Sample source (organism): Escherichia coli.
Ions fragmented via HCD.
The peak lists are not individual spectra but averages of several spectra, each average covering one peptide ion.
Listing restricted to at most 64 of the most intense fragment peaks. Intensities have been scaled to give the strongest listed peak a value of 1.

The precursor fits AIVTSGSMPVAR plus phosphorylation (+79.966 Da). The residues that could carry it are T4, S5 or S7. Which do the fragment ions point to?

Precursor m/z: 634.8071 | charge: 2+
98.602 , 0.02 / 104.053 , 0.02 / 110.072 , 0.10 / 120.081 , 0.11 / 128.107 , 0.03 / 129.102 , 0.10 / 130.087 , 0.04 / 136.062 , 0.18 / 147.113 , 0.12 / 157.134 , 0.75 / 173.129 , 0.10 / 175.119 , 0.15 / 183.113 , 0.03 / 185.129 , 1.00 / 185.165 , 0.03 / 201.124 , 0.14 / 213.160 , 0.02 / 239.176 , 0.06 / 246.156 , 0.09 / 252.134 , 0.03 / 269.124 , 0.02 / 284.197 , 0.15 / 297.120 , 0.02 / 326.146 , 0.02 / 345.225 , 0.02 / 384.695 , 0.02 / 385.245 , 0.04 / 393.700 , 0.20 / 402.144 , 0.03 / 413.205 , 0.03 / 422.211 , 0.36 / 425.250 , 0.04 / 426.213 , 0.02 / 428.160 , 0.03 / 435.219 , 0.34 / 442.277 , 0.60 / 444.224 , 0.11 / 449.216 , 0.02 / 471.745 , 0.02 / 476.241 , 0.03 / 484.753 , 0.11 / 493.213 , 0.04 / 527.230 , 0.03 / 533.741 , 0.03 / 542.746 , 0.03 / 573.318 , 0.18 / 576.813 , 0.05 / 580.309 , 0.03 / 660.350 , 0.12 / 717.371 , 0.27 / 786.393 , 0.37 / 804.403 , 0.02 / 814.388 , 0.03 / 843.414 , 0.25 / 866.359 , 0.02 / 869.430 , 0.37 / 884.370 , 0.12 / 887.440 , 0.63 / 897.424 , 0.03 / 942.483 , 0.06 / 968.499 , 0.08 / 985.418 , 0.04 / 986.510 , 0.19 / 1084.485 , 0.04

The residue carrying it is S5: AIVTS(ph)GSMPVAR. It is S5, and not T4, that fits b4 at 385.245 and y8 at 884.370. When tested against y6 at 660.350 and y7 at 717.371, the placement at S5 holds and the placement at S7 does not.

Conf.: 99%
Assignments: 175.119 = y1; 246.156 = y2; 345.225 = y3; 442.277 = y4; 573.318 = y5; 660.350 = y6; 717.371 = y7; 884.370 = y8; 985.418 = y9; 493.213 = y9^2; 1084.485 = y10; 542.746 = y10^2; 185.129 = b2; 284.197 = b3; 385.245 = b4; 425.250 = y4-NH3; 786.393 = y8-H3PO4; 866.359 = y8-H2O; 393.700 = y8-H3PO4^2; 887.440 = y9-H3PO4; 444.224 = y9-H3PO4^2; 986.510 = y10-H3PO4; 533.741 = y10-H2O^2; 157.134 = a2; 173.129 = VT-CO internal; 183.113 = VT-H2O internal; 185.165 = IV-CO internal; 201.124 = VT internal; 213.160 = IV internal; 104.053 = imm M